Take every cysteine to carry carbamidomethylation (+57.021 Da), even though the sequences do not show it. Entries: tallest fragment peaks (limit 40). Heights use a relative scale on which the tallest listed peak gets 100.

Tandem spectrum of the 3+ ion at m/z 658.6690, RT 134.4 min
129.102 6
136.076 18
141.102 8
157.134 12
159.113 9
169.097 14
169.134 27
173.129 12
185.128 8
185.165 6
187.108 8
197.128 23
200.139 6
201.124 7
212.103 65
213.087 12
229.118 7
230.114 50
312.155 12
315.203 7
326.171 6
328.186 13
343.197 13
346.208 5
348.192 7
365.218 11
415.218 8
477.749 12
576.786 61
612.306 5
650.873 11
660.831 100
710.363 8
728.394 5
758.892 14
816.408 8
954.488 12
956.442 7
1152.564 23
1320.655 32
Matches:
  [Carbamyl]-SVIDPVPAPVGDSHVDGAAK | 0.90
Mods: carbamylation on the N-terminus; Monoisotopic mass: 1972.9854 Da; Precursor error: -0.1 ppm; Source protein: Serine/threonine-protein kinase PAK 2 (PAK2, Q13177); Measured neutral mass: 1972.985 Da; Order taken from the database: S1-V2, P9-V10, G11-D16, G17-K20
Peak assignments: 346.208: y4; 956.442: y10; 1152.564: y12; 576.786: y12++; 612.306: y13++; 1320.655: y14; 660.831: y14++; 710.363: y15++; 758.892: y16++; 816.408: y17++; 230.114: b2; 343.197: b3; 129.102: y1-H2O; 200.139: y2-H2O; 201.124: y2-NH3; 212.103: b2-H2O; 315.203: a3; 141.102: int PA-CO; 169.097: int PA; 169.134: int PV-CO; 197.128: int PV; 213.087: int DP; 229.118: int ID; 312.155: int DPV; 326.171: int IDP; 328.186: int VID; 365.218: int PVPA

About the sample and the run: This one is from Homo sapiens. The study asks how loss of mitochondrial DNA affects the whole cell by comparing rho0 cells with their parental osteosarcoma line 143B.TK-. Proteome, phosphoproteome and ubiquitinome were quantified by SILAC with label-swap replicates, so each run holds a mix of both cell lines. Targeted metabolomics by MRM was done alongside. The sample: material: cells; strain: 143B.TK- and its rho0 derivative (mixed); method: SILAC labelling, Q Exactive; silac mix: rho0 cells versus parental 143B.TK- cells. For digestion, trypsin was used. Fragmentation: HCD.